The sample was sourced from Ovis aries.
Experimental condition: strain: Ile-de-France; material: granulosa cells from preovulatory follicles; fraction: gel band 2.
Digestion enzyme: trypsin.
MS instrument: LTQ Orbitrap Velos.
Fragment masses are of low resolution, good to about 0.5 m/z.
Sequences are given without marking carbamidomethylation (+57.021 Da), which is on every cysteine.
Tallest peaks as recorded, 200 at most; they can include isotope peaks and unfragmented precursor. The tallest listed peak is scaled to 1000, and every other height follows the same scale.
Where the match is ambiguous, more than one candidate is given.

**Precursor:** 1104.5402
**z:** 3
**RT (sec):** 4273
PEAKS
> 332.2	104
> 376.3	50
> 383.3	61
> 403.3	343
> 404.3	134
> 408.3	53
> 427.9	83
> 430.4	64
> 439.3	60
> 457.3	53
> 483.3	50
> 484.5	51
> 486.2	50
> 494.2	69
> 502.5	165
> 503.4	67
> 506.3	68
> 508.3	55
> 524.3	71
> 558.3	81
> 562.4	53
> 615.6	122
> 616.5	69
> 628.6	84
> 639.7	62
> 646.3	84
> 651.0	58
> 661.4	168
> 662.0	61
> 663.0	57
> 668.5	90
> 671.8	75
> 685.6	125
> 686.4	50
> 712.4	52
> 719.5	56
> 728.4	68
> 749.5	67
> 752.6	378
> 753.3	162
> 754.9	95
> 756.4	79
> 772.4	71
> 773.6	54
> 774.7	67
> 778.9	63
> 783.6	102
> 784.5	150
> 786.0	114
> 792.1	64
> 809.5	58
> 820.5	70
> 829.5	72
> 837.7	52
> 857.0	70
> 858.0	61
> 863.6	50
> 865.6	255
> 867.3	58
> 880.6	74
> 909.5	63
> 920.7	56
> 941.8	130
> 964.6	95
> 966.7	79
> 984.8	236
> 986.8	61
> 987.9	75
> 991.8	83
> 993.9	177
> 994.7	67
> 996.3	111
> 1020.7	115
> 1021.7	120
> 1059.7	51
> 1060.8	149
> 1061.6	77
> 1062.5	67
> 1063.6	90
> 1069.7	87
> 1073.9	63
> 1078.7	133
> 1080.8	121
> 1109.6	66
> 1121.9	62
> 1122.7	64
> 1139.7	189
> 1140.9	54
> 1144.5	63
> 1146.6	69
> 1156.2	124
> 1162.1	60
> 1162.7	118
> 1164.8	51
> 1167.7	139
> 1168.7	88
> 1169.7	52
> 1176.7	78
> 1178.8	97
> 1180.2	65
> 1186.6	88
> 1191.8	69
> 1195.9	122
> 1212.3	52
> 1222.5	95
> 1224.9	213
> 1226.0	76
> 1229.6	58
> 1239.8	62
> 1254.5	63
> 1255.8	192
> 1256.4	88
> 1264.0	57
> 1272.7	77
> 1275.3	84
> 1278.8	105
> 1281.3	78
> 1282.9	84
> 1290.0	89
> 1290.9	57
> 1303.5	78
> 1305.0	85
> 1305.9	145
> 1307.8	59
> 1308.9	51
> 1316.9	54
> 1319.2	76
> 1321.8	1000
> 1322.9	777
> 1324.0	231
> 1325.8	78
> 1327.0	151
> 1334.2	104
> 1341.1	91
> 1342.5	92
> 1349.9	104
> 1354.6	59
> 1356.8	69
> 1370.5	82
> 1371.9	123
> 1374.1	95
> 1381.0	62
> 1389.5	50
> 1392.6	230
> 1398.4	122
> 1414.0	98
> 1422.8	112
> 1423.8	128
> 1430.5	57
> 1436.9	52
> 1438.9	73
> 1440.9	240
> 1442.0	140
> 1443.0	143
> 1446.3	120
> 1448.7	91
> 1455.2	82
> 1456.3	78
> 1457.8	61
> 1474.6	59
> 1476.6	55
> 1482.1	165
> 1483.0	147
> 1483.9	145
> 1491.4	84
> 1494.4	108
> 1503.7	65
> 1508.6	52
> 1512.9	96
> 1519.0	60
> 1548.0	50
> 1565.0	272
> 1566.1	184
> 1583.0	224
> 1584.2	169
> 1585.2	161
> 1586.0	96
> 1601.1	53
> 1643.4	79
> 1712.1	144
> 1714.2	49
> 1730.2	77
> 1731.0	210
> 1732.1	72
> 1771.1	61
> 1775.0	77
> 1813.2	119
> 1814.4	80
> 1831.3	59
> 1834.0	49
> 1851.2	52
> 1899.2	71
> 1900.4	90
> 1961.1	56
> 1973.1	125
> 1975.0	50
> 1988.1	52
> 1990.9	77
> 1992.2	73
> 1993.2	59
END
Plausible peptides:
1. EFGSPQGVSLHSVDAAFTCPGSSQLHIVAGQK (prob. 0.99)
Mods: only the fixed ones | Elemental formula: C144H223N41O47S | Mass error: -1.6 ppm | Matched intensity: 30% | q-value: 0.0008 | Precursor neutral mass: 3310.599 Da | Stretches of unproven order: E1-Q6, G7-V8, L10-H11, S12-V13, A15-C19, S23-L25, G30-K32
Peak labels: 332.2 -> y3; 403.3 -> y4; 502.5 -> y5; 615.6 -> y6; 752.6 -> y7; 1080.8 -> y10; 1167.7 -> y11; 1224.9 -> y12; 1321.8 -> y13; 1212.3 -> y23(2+); 1255.8 -> y24(2+); 646.3 -> b6; 1139.7 -> b11; 1325.8 -> b13; 1440.9 -> b14; 1990.9 -> b19; 996.3 -> b19(2+); 784.5 -> b8-H2O; 1307.8 -> b13-H2O; 1422.8 -> b14-H2O; 1423.8 -> b14-NH3; 1973.1 -> b19-H2O; 1446.3 -> y28(2+) or b28-H2O(2+); 1482.1 -> y14 or b29-H2O(2+); 1565.0 -> y15-H2O or b16-H2O; 1583.0 -> y15 or b16; 503.4 -> y5 M+1; 1140.9 -> b11 M+1; 1168.7 -> y11 M+1; 1226.0 -> y12 M+1; 1322.9 -> y13 M+1; 1442.0 -> b14 M+1